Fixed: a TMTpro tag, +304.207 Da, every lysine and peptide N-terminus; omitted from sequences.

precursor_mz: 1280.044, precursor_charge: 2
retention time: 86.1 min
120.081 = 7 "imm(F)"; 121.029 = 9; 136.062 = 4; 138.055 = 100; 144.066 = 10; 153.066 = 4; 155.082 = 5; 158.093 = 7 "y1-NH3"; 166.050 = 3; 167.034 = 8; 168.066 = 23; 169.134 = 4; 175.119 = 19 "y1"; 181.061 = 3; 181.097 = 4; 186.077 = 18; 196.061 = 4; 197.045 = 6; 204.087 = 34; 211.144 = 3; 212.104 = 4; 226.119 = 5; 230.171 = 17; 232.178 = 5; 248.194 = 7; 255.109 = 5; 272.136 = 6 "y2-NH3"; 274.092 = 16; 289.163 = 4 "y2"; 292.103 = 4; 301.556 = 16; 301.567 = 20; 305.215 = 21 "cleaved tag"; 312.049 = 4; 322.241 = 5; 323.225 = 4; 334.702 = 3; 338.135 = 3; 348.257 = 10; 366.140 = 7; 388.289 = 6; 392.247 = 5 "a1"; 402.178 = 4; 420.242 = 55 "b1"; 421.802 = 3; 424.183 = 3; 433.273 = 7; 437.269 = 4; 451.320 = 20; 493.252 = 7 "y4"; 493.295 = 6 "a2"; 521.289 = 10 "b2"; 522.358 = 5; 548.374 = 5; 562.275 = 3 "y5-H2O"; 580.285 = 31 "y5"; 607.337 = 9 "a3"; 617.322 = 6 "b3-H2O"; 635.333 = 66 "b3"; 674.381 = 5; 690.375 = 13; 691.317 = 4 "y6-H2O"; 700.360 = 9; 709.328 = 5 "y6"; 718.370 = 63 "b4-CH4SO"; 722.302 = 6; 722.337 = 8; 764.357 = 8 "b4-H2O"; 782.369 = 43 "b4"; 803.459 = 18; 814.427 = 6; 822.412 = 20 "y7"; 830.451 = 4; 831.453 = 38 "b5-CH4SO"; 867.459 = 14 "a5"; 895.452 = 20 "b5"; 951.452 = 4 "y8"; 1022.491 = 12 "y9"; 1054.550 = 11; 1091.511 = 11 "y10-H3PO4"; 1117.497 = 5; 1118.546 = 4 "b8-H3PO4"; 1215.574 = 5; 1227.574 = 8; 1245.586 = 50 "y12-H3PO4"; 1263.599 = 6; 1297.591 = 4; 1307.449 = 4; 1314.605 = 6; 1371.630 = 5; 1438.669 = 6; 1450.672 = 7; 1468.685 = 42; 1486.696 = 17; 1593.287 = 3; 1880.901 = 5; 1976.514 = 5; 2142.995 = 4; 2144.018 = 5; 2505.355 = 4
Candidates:
  DTNM[+15.9949]IPGS[+79.9663]PGS[+79.9663]AELESGFNR (prob. 99%)
Molecular formula: C94[13C]7H162N26[15N]2O43P2S
Monoisotopic mass: 2558.0722 Da
Share of listed intensity explained: 46%
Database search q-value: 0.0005
Neutral mass: 2558.073 Da
Stretches of unproven order: P6-S11, G17-F18

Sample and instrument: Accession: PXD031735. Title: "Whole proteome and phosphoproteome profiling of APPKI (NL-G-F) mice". Organism(s): Mus musculus. Experimental condition: material: brain. The proteins were cleaved with trypsin. The instrument in this experiment was Q Exactive HF; ions were fragmented by HCD.